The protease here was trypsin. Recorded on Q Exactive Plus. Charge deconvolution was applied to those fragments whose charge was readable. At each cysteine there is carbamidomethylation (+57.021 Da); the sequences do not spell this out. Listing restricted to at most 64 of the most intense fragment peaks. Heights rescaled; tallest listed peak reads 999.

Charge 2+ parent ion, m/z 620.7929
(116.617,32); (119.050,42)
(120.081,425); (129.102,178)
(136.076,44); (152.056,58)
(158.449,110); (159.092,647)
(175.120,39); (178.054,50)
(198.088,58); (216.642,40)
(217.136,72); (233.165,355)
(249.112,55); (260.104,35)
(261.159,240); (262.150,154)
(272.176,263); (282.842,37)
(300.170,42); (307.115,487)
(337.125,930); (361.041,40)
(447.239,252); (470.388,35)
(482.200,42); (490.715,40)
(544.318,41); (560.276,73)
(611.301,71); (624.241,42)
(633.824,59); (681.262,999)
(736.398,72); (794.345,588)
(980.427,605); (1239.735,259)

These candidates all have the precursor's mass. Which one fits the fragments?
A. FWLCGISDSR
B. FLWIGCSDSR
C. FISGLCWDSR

Option: B; peptide: FLWIGCSDSR.

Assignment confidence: 99%
Assignments:
mz,ion
681.262,y6
159.092,imm. W
980.427,y8
794.345,y7
120.081,imm. F
233.165,a2
272.176,internal LW-CO
447.239,b3
261.159,b2
262.150,y2
624.241,y5
482.200,y8-NH3²⁺
300.170,internal LW
490.715,y8²⁺
175.120,y1